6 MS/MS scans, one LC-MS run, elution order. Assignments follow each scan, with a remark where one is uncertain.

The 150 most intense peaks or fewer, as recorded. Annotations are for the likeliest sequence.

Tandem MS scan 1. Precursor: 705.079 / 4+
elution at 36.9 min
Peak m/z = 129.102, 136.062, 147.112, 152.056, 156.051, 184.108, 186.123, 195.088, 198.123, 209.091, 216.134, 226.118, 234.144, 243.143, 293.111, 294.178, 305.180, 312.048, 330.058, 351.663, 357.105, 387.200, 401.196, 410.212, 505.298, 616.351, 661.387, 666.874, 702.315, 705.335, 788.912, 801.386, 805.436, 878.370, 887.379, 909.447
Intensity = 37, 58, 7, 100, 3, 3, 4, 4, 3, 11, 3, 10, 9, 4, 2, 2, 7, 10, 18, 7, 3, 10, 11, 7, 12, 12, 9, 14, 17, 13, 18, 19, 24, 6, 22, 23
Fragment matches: 147.112 [y1 +K], 234.144 [y2 +S], 305.180 [y3 +A], 505.298 [y5 +SL], 661.387 [y7 +GV], 805.436 [y9 +GS], 616.351 [y13^2], 666.874 [y14^2 +T], 788.912 [y16^2 +DE], 216.134 [b2 +SK], 410.212 [b4 +GH], 702.315 [b6 +YE], 351.663 [b6^2], 801.386 [b7 +V], 401.196 [b7^2], 129.102 [y1-18], 909.447 [y19-98^2], 198.123 [b2-18], 186.123 [internal KG], 195.088 [internal GH], 293.111 [internal YE]
Peptide call: SKGHYEVTGS[Phospho]DDETGKLQGSGVSLASK [85%]; or SKGHYEVT[Phospho]GSDDETGKLQGSGVSLASK [15%]
The doubt is over which residue is modified.
Modifications: phosphorylation on S10 | Chemical formula: C114H186N33O48P | Calculated monoisotopic mass: 2816.2866 Da | From protein: Neuroblast differentiation-associated protein AHNAK (AHNAK, Q09666) | Location: 5832-5858

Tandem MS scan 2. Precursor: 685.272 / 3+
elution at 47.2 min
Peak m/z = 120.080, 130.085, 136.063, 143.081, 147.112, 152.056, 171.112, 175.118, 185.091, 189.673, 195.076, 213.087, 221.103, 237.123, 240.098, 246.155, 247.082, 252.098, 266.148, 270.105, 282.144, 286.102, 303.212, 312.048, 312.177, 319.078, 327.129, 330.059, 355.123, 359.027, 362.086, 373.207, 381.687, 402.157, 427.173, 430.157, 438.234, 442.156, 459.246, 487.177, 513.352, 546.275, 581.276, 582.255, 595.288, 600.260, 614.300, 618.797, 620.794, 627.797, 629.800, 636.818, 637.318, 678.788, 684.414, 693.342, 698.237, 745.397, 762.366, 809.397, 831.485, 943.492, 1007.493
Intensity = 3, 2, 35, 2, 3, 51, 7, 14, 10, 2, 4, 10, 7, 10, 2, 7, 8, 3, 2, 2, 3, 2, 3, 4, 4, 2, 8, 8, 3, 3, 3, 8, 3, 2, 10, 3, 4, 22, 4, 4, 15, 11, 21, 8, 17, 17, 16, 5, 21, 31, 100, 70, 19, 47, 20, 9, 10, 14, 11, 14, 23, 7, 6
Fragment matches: 175.118 [y1 +R], 312.177 [y2 +H], 459.246 [y3 +F], 546.275 [y4 +S], 693.342 [y5 +F], 678.788 [y11^2], 171.112 [b2 +LG], 698.237 [b7], 762.366 [y6-98], 381.687 [y6-98^2], 581.276 [y10-98^2], 629.800 [y11-98^2], 600.260 [b7-98], 282.144 [internal PPS], 120.080 [imm(F)]
Peptide call: LGGS[Phospho]TSDPPSSQS[Phospho]FSFHR [45%]; or LGGST[Phospho]SDPPSSQS[Phospho]FSFHR [30%]; or LGGSTS[Phospho]DPPSSQS[Phospho]FSFHR [20%]
The doubt is over which residue is modified.
From protein: Beta-1-syntrophin (SNTB1, Q13884) | Location: 222-239

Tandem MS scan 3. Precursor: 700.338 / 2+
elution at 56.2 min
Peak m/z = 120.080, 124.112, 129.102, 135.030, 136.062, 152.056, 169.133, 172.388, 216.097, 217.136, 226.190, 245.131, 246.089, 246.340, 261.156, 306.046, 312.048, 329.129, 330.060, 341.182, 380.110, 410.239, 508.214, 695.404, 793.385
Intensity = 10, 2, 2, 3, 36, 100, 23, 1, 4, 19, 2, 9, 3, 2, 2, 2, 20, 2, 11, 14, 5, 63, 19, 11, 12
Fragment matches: 508.214 [y4], 245.131 [b2 +IM], 793.385 [b7], 129.102 [y1-18], 410.239 [y4-98], 695.404 [y7-98], 217.136 [a2], 120.080 [imm(F)]
Peptide call: IMNTFSVVPS[Phospho]PK [90%]
Modifications: phosphorylation on S10 | Chemical formula: C60H99N14O20PS | Calculated monoisotopic mass: 1398.6618 Da

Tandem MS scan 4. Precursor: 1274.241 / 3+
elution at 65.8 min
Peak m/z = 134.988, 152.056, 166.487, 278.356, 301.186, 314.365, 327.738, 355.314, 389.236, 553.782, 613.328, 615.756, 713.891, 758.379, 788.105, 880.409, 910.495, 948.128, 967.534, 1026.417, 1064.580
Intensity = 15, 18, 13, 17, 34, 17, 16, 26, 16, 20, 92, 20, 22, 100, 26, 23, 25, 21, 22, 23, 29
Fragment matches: 301.186 [y3 +PGK], 613.328 [y7], 910.495 [y10 +PLS], 1064.580 [y12 +PG], 713.891 [y16-98^2]
Peptide call: AMVADNSLYDPES[Phospho]PVTPSTPGSPPVS[Phospho]PGPLSPGGTPGK [15%]; or AMVADNSLYDPESPVT[Phospho]PSTPGSPPVS[Phospho]PGPLSPGGTPGK [10%]; or AMVADNSLYDPESPVTPSTPGS[Phospho]PPVS[Phospho]PGPLSPGGTPGK [10%]; or AMVADNSLYDPESPVTPST[Phospho]PGSPPVS[Phospho]PGPLSPGGTPGK [5%]
The doubt is over which residue is modified.

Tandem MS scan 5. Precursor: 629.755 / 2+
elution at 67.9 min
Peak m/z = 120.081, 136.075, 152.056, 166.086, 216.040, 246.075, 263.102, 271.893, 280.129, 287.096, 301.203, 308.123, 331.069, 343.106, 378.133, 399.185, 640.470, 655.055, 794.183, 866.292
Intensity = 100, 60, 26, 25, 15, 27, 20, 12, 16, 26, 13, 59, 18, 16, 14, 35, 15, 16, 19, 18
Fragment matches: 166.086 [y1 +F], 280.129 [y2 +N], 308.123 [b3 +SGY], 866.292 [b7], 263.102 [y2-17], 331.069 [internal Y[Phospho]S], 343.106 [internal VY[Phospho]], 120.081 [imm(F)], 136.075 [imm(Y)], 216.040 [imm(Y(ph))]
Peptide call: SGYVY[Phospho]SELNF [60%]; or SGYVYS[Phospho]ELNF [25%]
The doubt is over which residue is modified.
From protein: Allergin-1 (MILR1, Q7Z6M3) | Location: 334-343

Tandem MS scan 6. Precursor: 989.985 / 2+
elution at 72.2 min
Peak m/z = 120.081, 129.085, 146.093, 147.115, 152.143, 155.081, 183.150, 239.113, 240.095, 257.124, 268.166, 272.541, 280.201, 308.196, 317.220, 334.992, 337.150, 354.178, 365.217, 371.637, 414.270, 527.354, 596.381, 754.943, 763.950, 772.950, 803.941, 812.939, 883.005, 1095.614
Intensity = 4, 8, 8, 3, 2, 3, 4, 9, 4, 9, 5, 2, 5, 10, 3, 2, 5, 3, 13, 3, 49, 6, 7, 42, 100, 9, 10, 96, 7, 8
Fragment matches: 147.115 [y1 +K], 317.220 [y3 +GL], 414.270 [y4 +P], 527.354 [y5 +L], 257.124 [b2 +QQ], 354.178 [b3 +P], 596.381 [y6-98], 812.939 [y16-98^2], 239.113 [b2-18], 240.095 [b2-17], 337.150 [b3-17], 155.081 [internal GP], 268.166 [internal PLG], 308.196 [internal PPL], 365.217 [internal PPLG]
Peptide call: QQPPLGPSS[Phospho]SLLS[Phospho]LPGLK [30%]; or QQPPLGPSSS[Phospho]LLS[Phospho]LPGLK [30%]; or QQPPLGPS[Phospho]SSLLS[Phospho]LPGLK [20%]
The doubt is over which residue is modified.

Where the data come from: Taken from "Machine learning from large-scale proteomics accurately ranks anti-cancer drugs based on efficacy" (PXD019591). Sample origin: Homo sapiens. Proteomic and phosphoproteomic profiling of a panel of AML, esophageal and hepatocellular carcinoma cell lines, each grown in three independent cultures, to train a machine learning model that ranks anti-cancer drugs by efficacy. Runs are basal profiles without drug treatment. Recorded for this sample: material: cancer cell line. Digestion was done with trypsin. MS used: Q Exactive Plus.